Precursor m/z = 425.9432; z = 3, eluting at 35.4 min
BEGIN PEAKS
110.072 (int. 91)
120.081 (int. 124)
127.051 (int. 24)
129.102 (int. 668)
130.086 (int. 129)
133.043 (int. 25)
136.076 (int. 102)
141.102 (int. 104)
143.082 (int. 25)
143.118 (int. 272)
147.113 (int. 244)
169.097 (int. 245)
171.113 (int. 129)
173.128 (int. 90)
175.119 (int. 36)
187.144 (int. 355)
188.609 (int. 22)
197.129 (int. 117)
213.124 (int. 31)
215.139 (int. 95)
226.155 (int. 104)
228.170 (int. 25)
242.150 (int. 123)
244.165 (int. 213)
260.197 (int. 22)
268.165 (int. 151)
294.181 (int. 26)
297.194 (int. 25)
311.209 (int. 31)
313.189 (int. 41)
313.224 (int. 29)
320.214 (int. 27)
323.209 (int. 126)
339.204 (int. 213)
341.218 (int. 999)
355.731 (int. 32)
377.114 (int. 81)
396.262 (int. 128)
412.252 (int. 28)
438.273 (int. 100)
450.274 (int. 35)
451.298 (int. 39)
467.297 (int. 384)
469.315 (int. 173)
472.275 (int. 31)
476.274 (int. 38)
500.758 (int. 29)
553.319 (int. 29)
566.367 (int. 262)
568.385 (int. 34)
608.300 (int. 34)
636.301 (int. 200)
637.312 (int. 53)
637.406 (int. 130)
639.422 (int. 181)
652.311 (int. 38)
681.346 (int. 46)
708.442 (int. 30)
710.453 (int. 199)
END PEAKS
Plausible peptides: {"KPAVAVAAVKPPK": "99%"}
Mods: none | Elemental formula: C60H106N16O14 | Theoretical neutral mass: 1274.8074 Da | Intensity explained: 71% | Bonds covered: 11 of 12 | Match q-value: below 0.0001 | Taxon: Solanum lycopersicum | Precursor neutral mass: 1274.808 Da | Residues whose order the peaks leave open: K1-P2
Peaks accounted for: y1-H2O 129.102, y1-NH3 130.086, internal-PA-CO 141.102, internal-AA 143.082, y1 147.113, internal-PA 169.097, y3++ 171.113, b2 226.155, internal-VK 228.170, internal-AVA 242.150, y2 244.165, internal-PAV 268.165, b3 297.194, internal-AVAA 313.189, y6++ 320.214, y3-H2O 323.209, internal-PAVA 339.204, y3 341.218, y7++ 355.731, b4 396.262, internal-PAVAV 438.273, b5-NH3 450.274, b5 467.297, y4 469.315, b6 566.367, y5 568.385, b7 637.406, y6 639.422, b8 708.442, y7 710.453

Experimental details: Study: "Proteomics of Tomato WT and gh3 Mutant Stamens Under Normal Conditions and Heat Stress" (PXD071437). This sample is of Solanum lycopersicum origin. Conditions of this sample: strain: Micro-Tom; material: stamens from 10 mm floral buds. Enzyme used for proteolysis: trypsin. Mass spectrometer: Q Exactive.